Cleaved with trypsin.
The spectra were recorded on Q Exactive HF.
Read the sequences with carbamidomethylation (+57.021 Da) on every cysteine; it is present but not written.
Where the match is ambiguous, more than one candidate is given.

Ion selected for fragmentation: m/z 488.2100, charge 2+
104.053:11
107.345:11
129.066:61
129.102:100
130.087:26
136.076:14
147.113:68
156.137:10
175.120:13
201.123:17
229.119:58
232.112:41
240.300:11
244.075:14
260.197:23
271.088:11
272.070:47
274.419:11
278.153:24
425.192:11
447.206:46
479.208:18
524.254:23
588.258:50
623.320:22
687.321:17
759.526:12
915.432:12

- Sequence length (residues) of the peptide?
  Number of residues: 7.

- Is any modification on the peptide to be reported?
  Yes. Modification list: oxidation on M5.

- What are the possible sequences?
  QCVYM(ox)MK
P(correct): 95%
Competing matches: none found

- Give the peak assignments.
  129.102 = y1-H2O, 147.113 = y1, 588.258 = y4, 272.070 = b2-NH3, 130.087 = y1-NH3, 278.153 = y2, 524.254 = y4-CH4SO, 623.320 = y5-CH4SO, 479.208 = precursor-H2O++, 687.321 = y5, 136.076 = immonium Y, 271.088 = b2-H2O, 104.053 = immonium M, 425.192 = y3

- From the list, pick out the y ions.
  y1, y2, y3, y4 and y5.

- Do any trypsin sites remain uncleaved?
  Missed sites: 0.

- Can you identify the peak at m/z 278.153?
  The ion y2 gives the peak at m/z 278.153; it corresponds to the last 2 residues (MK), charge 1+.

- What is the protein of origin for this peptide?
  Cubilin (CUBN, O60494), residues 733 to 739.